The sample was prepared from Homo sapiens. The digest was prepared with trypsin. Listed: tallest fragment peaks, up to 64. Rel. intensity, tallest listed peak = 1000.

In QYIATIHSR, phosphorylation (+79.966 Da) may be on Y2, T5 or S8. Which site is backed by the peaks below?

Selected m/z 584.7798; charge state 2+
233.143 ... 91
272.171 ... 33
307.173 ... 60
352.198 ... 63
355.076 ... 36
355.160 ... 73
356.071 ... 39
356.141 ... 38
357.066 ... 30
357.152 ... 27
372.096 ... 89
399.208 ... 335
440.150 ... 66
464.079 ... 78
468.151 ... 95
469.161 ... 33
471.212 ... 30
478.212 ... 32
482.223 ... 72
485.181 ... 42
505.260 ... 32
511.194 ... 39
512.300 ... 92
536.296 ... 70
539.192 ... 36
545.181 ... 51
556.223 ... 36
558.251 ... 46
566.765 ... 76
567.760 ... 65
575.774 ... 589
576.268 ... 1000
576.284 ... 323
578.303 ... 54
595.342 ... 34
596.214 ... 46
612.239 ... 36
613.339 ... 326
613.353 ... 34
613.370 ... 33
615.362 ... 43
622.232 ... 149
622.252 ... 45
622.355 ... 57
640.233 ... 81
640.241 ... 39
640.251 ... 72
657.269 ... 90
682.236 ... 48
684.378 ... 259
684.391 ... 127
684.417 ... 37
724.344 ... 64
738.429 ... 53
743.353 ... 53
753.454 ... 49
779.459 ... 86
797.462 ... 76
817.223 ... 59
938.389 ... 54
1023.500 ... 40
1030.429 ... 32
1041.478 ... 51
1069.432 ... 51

The peptide is QY(+79.97)IATIHSR, with the modification on Y2. Y2, not T5, is consistent with b2 at 372.096, y5 at 613.339 and y6 at 684.378. Take y3 at 399.208, y5 at 613.339 and y6 at 684.378: this evidence fits Y2 and not S8.

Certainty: secure
Fragment ions:
576.268 precursor-NH3 2+
575.774 precursor-H2O 2+
399.208 y3
613.339 y5
684.378 y6
468.151 b3-NH3
512.300 y4
657.269 b5
372.096 b2
779.459 y7-H2O
797.462 y7
352.198 int(TIH)
307.173 y5 2+
485.181 b3
640.241 b5-NH3
539.192 b4-NH3
556.223 b4
595.342 y5-H2O